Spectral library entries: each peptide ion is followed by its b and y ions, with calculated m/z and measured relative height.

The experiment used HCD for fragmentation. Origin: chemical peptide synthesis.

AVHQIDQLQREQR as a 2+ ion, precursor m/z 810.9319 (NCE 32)
- 175.12	49 y1
- 303.18	70 y2
- 308.17	65 b3
- 436.23	49 b4
- 479.26	51 y7++
- 549.31	25 b5
- 657.35	12 y10++
- 664.34	90 b6
- 723.88	14 b12++
- 725.88	60 y11++
- 792.40	12 b7
- 957.52	100 y7
- 1313.69	11 y10
- 1318.69	46 b11
- 1446.74	26 b12

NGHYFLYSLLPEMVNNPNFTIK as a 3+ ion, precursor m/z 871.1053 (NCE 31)
- 147.11	23 y1
- 260.20	9 y2
- 309.13	26 b3
- 361.24	21 y3
- 448.21	7 b7++
- 472.19	34 b4
- 491.72	7 b8++
- 508.31	16 y4
- 604.81	4 b10++
- 619.26	42 b5
- 622.36	4 y5
- 702.35	33 y12++
- 719.41	100 y6
- 732.35	77 b6
- 783.38	6 b13++
- 833.45	32 y7
- 895.41	52 b7
- 947.49	66 y8
- 982.44	60 b8
- 995.48	6 b17++
- 1046.56	39 y9
- 1095.53	37 b9
- 1177.60	31 y10
- 1208.61	49 b10
- 1306.65	17 y11
- 1403.70	91 y12

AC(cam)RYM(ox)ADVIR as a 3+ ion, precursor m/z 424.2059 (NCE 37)
- 175.12	85 y1
- 194.59	6 b3++
- 232.08	7 b2
- 276.12	2 b4++
- 288.20	33 y2
- 349.64	1 b5++
- 387.27	100 y3
- 388.18	42 b3
- 502.30	43 y4
- 520.27	5 y8++
- 551.24	18 b4
- 573.34	40 y5
- 600.29	6 y9++
- 698.27	4 b5
- 720.37	1 y6
- 884.34	2 b7

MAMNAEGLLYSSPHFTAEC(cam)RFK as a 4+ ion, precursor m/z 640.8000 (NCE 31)
- 147.11	13 y1
- 203.08	17 b2
- 294.18	4 y2
- 334.13	3 b3
- 448.17	4 b4
- 519.21	6 b5
- 598.29	13 y9++
- 610.31	6 y4
- 638.32	3 y16+++
- 646.81	43 y10++
- 690.33	20 y11++
- 705.27	10 b7
- 733.85	75 y12++
- 810.39	10 y6
- 815.38	100 y13++
- 818.35	6 b8
- 871.92	52 y14++
- 911.44	11 y7
- 928.46	5 y15++
- 931.44	3 b9
- 956.97	21 y16++
- 1021.49	10 y17++
- 1057.01	4 y18++
- 1058.51	11 y8
- 1114.03	3 y19++
- 1292.62	6 y10

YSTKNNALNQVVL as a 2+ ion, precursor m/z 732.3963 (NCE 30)
- 132.10	4 y1
- 231.17	35 y2
- 251.10	12 b2
- 330.24	2 y3
- 390.19	5 b7++
- 446.73	6 b8++
- 480.25	2 b4
- 503.75	25 b9++
- 567.78	100 b10++
- 594.29	5 b5
- 617.31	25 b11++
- 666.85	2 b12++
- 708.33	6 b6
- 779.37	16 b7
- 892.45	25 b8
- 1006.50	17 b9
- 1134.55	19 b10
- 1233.62	10 b11